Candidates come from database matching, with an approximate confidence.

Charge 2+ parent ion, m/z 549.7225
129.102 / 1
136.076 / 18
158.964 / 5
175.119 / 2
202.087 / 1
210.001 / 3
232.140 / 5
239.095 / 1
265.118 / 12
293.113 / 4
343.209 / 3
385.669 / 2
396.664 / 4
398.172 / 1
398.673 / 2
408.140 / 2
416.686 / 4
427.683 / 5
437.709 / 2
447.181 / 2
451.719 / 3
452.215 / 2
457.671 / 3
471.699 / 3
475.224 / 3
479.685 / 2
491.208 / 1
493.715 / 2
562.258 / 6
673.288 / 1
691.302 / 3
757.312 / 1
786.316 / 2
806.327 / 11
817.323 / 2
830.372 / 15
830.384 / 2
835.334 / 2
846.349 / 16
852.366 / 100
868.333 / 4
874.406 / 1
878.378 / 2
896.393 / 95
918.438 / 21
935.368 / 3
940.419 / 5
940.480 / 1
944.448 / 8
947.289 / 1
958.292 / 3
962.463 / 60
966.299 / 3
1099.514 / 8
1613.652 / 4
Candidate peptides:
1. YEDESGADGR - probable, 90%
PTMs: none
Molecular formula: C43H63N13O21
Error: +3.9 ppm
Explained intensity: 15%
Cleavages seen: 7 of 9
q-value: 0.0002
Source protein: Putative Surface associated S-layer protein (NCAV_0187, A0A2K5AP30)
Residues: 979-988
Protein's organism: Candidatus Nitrosocaldus
Measured neutral mass: 1097.430 Da
Order not fixed by the main ion series: G6-D8
Assignments:
ion	m/z
y1 +R	175.119
y2 +G	232.140
y5 +GAD	475.224
y6 +S	562.258
y7 +E	691.302
y8 +D	806.327
y9 +E	935.368
b2 +YE	293.113
b3 +D	408.140
y7-H2O	673.288
a2	265.118
imm Y	136.076

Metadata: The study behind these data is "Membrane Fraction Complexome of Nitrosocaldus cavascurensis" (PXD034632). Source species: Candidatus Nitrosocaldus cavascurensis. Recorded for this sample: material: cell membrane fraction; medium: freshwater medium with 1 mM ammonium chloride and 1 mM pyruvate; setting: bioreactor batch culture at 68 °C, pH 7.0; extract: n-dodecyl-beta-D-maltoside solubilized membrane proteins, blue-native PAGE gel bands. For digestion, trypsin was used. Instrument: Q Exactive HF. Multiply charged fragments may be listed at their singly charged m/z, since the data were charge-deconvoluted.